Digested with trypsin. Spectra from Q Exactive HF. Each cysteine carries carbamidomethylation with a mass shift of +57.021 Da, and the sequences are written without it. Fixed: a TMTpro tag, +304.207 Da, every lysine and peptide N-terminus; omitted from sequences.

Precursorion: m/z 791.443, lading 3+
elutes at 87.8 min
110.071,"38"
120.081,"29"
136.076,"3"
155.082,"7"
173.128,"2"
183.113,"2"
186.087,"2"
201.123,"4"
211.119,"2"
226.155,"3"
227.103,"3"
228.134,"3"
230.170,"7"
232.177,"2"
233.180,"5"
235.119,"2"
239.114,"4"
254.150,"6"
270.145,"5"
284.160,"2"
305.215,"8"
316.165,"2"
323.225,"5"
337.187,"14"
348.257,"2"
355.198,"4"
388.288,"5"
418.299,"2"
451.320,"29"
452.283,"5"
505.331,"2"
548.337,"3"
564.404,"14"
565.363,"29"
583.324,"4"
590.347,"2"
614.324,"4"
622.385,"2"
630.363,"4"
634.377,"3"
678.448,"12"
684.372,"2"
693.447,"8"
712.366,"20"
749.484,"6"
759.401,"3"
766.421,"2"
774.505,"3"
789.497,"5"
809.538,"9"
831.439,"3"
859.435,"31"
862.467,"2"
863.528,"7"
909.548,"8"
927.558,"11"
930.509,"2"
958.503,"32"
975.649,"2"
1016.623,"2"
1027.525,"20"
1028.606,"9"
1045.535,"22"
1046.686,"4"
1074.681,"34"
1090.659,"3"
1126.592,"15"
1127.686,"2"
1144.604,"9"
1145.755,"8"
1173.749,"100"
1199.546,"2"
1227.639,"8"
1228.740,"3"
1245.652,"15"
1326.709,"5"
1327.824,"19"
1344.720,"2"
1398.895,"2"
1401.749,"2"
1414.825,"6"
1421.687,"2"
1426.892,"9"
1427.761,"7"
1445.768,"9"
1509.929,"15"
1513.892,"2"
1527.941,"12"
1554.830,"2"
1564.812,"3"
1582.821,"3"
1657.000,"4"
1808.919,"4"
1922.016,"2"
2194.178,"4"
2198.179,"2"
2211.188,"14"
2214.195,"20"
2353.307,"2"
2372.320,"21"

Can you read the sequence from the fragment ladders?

The 3+ precursor ion, m/z 791.443, has neutral mass 2371.307 Da.

The y ladder begins at 19.018 (water plus a proton) and is read from the C-terminus:
y1 451.320: +432.302 = K(+304.21)
y2 564.404: +113.084 = L/I
y3 693.447: +129.043 = E
y5 927.558: +234.111 = a gap, perhaps A + Y, or F + S, or H + P
y6 1028.606: +101.048 = T
y? 1414.825: +386.219 = unidentified residues
y? 1513.892: +99.067 = V
From: last y ion; to: whole peptide (MH+); difference: 858.42 = unidentified residues

Starting from a proton (1.007), the b series reads from the N-terminus:
b1 452.283: +451.276 = F with the terminal +304.21
b2 583.324: +131.041 = M
b3 712.366: +129.042 = E
b4 859.435: +147.069 = F
b5 958.503: +99.068 = V
b6 1045.535: +87.032 = S
b7 1144.604: +99.069 = V
b8 1245.652: +101.048 = T
b9 1344.720: +99.068 = V
b10 1445.768: +101.048 = T
b11 1582.821: +137.053 = H
b13 1808.919: +226.098 = a gap, perhaps E + P
b14 1922.016: +113.097 = L/I
What is left from the last b ion to MH+ less water: 432.29 = K(+304.21)

Given the precursor mass, the b ion at 1582.821 and the y ion at 693.447 break bonds that are 97.05 apart: P

The peptide comes out as FMEFVSVTVTHPELK, calculated mass 2371.311 Da. Note that the steps do not separate L from I.

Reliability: 99%
Explained peaks:
110.07,Imm-H
958.50,b5
859.44,b4
120.08,Imm-F
451.32,y1
1045.54,b6
2372.32,p
1027.53,b6-H2O
712.37,b3
1126.59,b7-H2O
1245.65,b8
564.40,y2
927.56,y5
1445.77,b10
1028.61,y6
1144.60,b7
909.55,y5-H2O
305.22,tag ion
693.45,y3
1227.64,b8-H2O
1427.76,b10-H2O
1414.83,y10
452.28,b1
1326.71,b9-H2O
201.12,VT internal
583.32,b2
239.11,TH internal
1808.92,b13
1582.82,b11
1564.81,b11-H2O
227.10,PE internal
831.44,b12-H2O(2+)
1922.02,b14
211.12,TH-CO internal
173.13,VT-CO internal
1554.83,a11
183.11,VT-H2O internal
1344.72,b9
1513.89,y11
235.12,HP internal
684.37,a3
930.51,a5